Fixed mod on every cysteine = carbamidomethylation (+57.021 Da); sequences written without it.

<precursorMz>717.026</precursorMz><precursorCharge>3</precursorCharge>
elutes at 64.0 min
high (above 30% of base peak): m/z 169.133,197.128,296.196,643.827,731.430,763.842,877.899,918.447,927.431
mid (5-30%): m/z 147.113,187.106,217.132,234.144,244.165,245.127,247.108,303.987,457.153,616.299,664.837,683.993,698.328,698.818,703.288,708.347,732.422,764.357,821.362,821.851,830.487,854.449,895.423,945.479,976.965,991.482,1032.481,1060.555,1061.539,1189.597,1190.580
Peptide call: VPVVIDMPEHNPGNLGGTM[Oxidation]R [very strong]
Elemental formula: C91H149N27O29S2
Bonds covered: 10 of 19
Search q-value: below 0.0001
Source protein: CTP synthase 2 (CTPS2, Q1RMS2)
Protein's organism: Bos taurus
Precursor neutral mass: 2148.056 Da
Order not shown by the fragments: V1-P2, P8-H10, N14-R20
Annotated peaks: 764.357 = y7+ | 918.447 = y9+ +PG | 1032.481 = y10+ +N | 698.328 = y13++ +PEH | 763.842 = y14++ +M | 821.362 = y15++ +D | 877.899 = y16++ +I | 927.431 = y17++ +V | 976.965 = y18++ +V | 197.128 = b2+ +VP | 296.196 = b3+ +V | 616.299 = b11++ | 664.837 = b12++ +P | 854.449 = y9-CH4SO+ | 169.133 = a2+
Looks chimeric with: FPEDDVPSTVLSK/2 at m/z 717.36, with 147.113 = y1+ | 234.144 = y2+ | 245.127 = b2+ | 703.288 = b6+ | 731.430 = y7+ | 1060.555 = y10+ | 1189.597 = y11+

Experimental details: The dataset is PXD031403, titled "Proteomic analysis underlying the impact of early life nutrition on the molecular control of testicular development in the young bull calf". The material is from Bos taurus. Sample details: material: testes parenchyma. Cleavage enzyme: trypsin. Fragment spectra were generated by HCD and measured on Q Exactive.